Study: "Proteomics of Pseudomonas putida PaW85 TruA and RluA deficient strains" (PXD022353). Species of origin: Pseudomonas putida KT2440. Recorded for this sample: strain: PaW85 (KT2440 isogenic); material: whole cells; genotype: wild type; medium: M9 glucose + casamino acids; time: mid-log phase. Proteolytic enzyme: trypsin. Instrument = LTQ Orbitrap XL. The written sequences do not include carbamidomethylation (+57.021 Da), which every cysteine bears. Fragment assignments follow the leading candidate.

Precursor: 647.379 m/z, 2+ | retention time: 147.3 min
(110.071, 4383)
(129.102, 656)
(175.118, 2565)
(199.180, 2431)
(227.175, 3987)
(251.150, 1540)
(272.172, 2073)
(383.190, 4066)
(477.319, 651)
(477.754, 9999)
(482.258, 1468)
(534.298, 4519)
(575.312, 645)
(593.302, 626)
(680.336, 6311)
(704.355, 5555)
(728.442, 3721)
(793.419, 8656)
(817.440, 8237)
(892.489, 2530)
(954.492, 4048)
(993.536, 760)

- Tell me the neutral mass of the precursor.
  1292.743 Da, calculated as (m/z − 1.00728) × 2.

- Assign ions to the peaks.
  {"175.12": "y1", "575.31": "y5", "704.36": "y6", "817.44": "y7", "954.49": "y8", "477.75": "y8++", "534.30": "y9++", "227.18": "b2", "477.32": "b4", "199.18": "a2", "251.15": "internal LH", "110.07": "imm(H)"}

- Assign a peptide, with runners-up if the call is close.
  LLLHLEASLER
Match probability: 99%

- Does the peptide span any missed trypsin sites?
  No missed sites.